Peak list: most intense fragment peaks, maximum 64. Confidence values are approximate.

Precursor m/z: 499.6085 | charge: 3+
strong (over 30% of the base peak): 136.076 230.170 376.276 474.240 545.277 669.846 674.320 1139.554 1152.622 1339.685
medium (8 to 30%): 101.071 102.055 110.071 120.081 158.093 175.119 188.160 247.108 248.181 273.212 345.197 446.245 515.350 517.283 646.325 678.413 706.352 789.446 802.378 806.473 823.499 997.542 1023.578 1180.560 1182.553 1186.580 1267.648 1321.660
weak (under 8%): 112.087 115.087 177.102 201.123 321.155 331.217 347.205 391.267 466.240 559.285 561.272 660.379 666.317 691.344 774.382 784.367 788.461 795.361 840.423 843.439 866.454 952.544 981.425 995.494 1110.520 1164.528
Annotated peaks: 376.276 is y1 +K[+229.1629]; 823.499 is y4 +QYR; 952.544 is y5 +E; 1023.578 is y6 +A; 1152.622 is y7 +E; 345.197 is b1 +[+229.1629]-D; 474.240 is b2 +E; 545.277 is b3 +A; 674.320 is b4 +E; 802.378 is b5 +Q; 561.272 is b7^2 +YR; 515.350 is y2-NH3; 678.413 is y3-NH3; 806.473 is y4-NH3; 784.367 is b5-H2O; 446.245 is a2; 517.283 is a3; 646.325 is a4; 774.382 is a5; 101.071 is imm(Q); 102.055 is imm(E); 112.087 is imm(R-NH3); 136.076 is imm(Y); 230.170 is whole tag
Rank 1: [+229.1629]-DEAEQYRK[+229.1629] (confident, 99%)
Modifications: a TMT 6/10/11-plex tag on the N-terminus and a TMT 6/10/11-plex tag on K8
Calculated monoisotopic mass: 1495.8037 Da
Precursor error: +0.0 ppm
Matched intensity: 53%
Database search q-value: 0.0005
From protein: Splicing factor 3B subunit 1 (SF3B1, O75533)
Location: 859-866
Precursor neutral mass: 1495.804 Da
Residues whose order the peaks leave open: Y6-R7

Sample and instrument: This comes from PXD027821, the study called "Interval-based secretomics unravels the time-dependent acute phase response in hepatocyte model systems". The origin of the sample is Homo sapiens. Experimental condition: material: secretome (cell culture supernatant). Peptides were produced with trypsin as the protease. Acquisition instrument: Q Exactive.